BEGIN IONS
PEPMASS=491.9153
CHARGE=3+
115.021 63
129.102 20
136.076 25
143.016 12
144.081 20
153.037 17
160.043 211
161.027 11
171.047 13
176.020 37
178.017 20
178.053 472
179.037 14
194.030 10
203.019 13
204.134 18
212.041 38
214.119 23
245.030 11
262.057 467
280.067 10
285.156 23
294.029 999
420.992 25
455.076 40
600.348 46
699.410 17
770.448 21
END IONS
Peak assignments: none
Top hit: no reliable match
Precursor neutral mass: 1472.724 Da

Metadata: Protease for the digest: trypsin. Acquisition was done on Orbitrap Fusion. Multiply charged fragments may be listed at their singly charged m/z, since the data were charge-deconvoluted.